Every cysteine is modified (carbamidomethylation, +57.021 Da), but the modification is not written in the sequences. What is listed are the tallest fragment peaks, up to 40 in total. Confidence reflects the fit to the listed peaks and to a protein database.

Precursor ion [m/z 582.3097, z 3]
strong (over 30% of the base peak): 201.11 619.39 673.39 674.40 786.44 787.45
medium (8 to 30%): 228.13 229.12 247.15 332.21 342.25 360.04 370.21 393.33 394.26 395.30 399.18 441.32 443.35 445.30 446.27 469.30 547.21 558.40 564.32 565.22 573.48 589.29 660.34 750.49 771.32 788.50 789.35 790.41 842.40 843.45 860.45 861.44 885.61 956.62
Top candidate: MDLTQAEAVIDIINAK [firm, 99%]
PTMs: none; Molecular formula: C75H129N19O26S; Precursor error: -0.2 ppm; Bonds covered: 11 of 15; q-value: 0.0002
Peak identities: 201.11 y_2-NH3 | 229.12 b_2-H2O | 247.15 b_2 | 332.21 y_3 | 342.25 b_3-H2O | 360.04 b_3 | 443.35 y_8^2 | 445.30 y_4 | 446.27 y_4 M+1 | 558.40 y_5 | 589.29 b_5 | 660.34 b_6 | 673.39 y_6 | 674.40 y_6 M+1 | 771.32 b_7-H2O | 786.44 y_7 | 787.45 y_7 M+1 | 789.35 b_7 | 790.41 b_7 M+1 | 842.40 b_8-H2O | 860.45 b_8 | 885.61 y_8 | 956.62 y_9

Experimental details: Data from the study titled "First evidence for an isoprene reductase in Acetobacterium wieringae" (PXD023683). Sample details: organism: enrichment culture (Acetobacterium wieringae and Comamonas sp.); material: cells; medium: H2/bicarbonate minimal medium; treatment: isoprene; time: 10 days. The digest was prepared with trypsin. The fragmentation method was HCD, and the measurements were made on Orbitrap Fusion Lumos. Fragment m/z values are accurate only to about 0.5.